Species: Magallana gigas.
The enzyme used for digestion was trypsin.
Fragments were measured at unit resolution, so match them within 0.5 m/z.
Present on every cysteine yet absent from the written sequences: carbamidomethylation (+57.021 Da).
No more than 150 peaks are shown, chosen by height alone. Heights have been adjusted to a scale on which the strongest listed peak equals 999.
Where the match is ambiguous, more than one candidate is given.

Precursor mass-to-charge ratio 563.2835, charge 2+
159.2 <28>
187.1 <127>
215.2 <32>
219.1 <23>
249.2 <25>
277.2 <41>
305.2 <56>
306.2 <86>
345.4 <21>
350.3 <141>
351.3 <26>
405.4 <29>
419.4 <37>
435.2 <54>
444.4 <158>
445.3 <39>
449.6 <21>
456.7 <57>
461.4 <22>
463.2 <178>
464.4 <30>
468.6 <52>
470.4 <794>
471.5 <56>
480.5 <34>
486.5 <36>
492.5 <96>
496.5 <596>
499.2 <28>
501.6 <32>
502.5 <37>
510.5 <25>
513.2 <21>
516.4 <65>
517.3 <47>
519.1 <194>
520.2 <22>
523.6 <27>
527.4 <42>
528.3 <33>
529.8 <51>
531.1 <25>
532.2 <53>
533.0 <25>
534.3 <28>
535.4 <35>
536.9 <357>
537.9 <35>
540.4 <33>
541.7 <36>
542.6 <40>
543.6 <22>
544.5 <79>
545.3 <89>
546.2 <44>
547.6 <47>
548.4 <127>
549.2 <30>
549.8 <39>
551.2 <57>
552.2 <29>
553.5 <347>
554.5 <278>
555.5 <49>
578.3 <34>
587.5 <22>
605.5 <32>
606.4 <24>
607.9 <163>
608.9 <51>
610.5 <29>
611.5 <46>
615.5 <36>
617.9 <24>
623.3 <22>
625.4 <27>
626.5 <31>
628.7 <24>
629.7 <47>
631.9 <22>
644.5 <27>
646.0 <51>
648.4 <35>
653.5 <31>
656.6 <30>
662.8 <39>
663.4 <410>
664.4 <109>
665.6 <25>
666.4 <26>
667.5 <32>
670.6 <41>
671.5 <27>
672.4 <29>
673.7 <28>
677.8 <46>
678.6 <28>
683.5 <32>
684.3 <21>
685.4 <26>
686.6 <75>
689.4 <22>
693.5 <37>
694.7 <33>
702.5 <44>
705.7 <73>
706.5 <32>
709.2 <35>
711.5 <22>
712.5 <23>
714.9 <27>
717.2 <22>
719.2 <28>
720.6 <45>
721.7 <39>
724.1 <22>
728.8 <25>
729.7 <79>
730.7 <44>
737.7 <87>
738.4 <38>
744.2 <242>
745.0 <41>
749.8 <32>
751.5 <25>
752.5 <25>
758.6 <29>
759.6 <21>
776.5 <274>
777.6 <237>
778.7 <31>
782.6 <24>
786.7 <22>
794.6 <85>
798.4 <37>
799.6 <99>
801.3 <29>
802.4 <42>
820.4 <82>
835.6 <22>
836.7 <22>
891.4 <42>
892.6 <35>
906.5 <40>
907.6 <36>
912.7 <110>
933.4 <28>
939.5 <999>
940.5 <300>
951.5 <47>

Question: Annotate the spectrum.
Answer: 306.2 = y2 | 419.4 = y3 | 548.4 = y4 | 663.4 = y5 | 776.5 = y6 | 939.5 = y7 | 470.4 = y7++ | 187.1 = b2 | 350.3 = b3 | 820.4 = b7 | 951.5 = b8 | 689.4 = b6-H2O | 802.4 = b7-H2O | 159.2 = a2 | 351.3 = b3 13C | 549.2 = y4 13C | 664.4 = y5 13C | 940.5 = y7 13C

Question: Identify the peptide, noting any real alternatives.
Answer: SVYIDELMR (prob. 0.99)

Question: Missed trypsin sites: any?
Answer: Missed cleavages: none.

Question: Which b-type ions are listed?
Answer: b2, b3, b7 and b8.